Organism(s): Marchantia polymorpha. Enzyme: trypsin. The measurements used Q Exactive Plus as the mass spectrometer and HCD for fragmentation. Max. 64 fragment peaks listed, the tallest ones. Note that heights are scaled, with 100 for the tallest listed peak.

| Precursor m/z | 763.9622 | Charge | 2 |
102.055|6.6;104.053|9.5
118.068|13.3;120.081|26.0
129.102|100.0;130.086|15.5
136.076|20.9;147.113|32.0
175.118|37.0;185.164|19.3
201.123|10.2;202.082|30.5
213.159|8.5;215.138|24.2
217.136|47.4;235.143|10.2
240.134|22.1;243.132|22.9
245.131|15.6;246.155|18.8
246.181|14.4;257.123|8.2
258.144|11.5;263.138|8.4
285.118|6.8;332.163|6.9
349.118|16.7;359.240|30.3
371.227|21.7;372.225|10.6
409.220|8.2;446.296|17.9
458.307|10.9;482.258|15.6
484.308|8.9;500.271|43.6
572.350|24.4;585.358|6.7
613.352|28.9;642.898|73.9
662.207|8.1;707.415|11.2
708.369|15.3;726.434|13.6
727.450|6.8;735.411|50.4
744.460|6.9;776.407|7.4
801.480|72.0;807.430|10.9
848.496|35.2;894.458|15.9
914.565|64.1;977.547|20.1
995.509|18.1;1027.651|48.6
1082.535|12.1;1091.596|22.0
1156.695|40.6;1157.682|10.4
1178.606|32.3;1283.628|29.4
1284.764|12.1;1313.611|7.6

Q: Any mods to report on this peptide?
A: None.

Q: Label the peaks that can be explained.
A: 147.113 y1 +K, 246.181 y2 +V, 446.296 y4 +TV, 744.460 y7 +NAL, 801.480 y8 +G, 914.565 y9 +L, 1027.651 y10 +I, 1156.695 y11 +E, 642.898 y12(2+) +K, 707.415 y13(2+) +E, 243.132 b2 +IE, 371.227 b3 +K, 500.271 b4 +E, 613.352 b5 +I, 726.434 b6 +L, 129.102 y1-H2O, 130.086 y1-NH3, 482.258 b4-H2O, 215.138 a2, 585.358 a5, 201.123 int TV, 240.134 int EK-H2O, 258.144 int EK, 484.308 int KEIL, 102.055 E immonium

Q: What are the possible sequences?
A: IEKEILGNALTVVK
Est. probability: 99%
Another precursor seems to contribute: SGGM[Oxidation]SNELYNVLAR [z=2] - 175.118 y1, 202.082 b3, 246.155 y2, 349.118 b4, 359.240 y3, 458.307 y4, 572.350 y5, 735.411 y6, 848.496 y7, 1178.606 y10